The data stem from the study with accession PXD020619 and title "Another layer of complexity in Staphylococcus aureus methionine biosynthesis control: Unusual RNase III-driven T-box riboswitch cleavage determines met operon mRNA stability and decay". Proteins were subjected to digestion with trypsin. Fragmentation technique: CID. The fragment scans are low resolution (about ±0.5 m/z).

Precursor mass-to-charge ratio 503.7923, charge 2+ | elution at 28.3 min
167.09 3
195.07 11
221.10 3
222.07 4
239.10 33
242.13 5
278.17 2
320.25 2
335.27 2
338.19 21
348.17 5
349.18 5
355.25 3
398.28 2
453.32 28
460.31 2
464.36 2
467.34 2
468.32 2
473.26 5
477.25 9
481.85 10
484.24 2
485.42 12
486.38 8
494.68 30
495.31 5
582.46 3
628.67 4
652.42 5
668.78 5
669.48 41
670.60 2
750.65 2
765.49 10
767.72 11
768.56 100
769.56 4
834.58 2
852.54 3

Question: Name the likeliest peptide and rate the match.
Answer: THVSNILSK(+8)
ID confidence: firm

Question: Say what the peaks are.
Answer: 768.56 y7, 669.48 y6, 239.10 b2, 494.68 p-H2O^2, 453.32 y8^2, 338.19 b3, 765.49 b7, 242.13 y2, 769.56 y7 13C, 852.54 b8, 355.25 y3, 221.10 b2-H2O, 582.46 y5, 320.25 b3-H2O, 670.60 y6 13C, 834.58 b8-H2O

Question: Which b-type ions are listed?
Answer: b2, b3, b7 and b8.

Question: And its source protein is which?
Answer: Response regulator protein VraR (vraR, Q7A2Q1), residues 181 to 189.